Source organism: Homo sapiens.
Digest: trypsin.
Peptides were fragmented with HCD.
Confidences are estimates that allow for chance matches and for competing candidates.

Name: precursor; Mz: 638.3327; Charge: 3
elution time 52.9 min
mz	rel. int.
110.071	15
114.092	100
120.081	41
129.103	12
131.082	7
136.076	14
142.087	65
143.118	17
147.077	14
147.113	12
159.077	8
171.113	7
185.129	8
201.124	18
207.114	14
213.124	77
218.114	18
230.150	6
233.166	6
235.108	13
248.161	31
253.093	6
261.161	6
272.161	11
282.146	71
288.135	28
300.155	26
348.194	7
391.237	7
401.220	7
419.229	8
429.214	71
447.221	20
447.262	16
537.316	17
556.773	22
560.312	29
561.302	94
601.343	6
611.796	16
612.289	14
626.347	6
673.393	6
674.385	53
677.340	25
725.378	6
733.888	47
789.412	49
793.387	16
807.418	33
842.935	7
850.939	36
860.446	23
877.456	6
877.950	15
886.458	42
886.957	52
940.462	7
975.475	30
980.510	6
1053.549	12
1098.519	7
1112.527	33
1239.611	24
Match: (+42.01)-VASFLLQHDADINAQTK - high
Mods: acetylation on the N-terminus | Formula: C84H133N23O28 | Error: +3.8 ppm | Protein match: Ankyrin repeat domain-containing protein 49 (ANKRD49, Q8WVL7) | Protein positions: 156-172 | Organism: Homo sapiens | Stretches of unproven order: A14-Q15
Matched peaks:
ion	m/z
y1	147.11
y2	248.16
y4	447.26
y5	561.30
y6	674.39
y7	789.41
y8	860.45
y9	975.48
y10	1112.53
y10++	556.77
y12++	677.34
y13++	733.89
y14++	807.42
y15++	850.94
y16++	886.46
b1	142.09
b2	213.12
b3	300.16
b4	447.22
b5	560.31
b6	673.39
b9	1053.55
b11	1239.61
y1-H2O	129.10
y2-H2O	230.15
y11-NH3++	612.29
y13-NH3++	725.38
y16-H2O++	877.46
y16-NH3++	877.95
b3-H2O	282.15
b4-H2O	429.21
b11-NH3++	611.80
a1	114.09
a2	185.13
a3	272.16
a4	419.23
int(AS-CO)	131.08
int(AS)	159.08
int(SF-CO)	207.11
int(FL-CO)	233.17
int(SF)	235.11
int(HD)	253.09
int(FL)	261.16
int(SFL)	348.19
immonium H	110.07
immonium F	120.08
y16++ isotope	886.96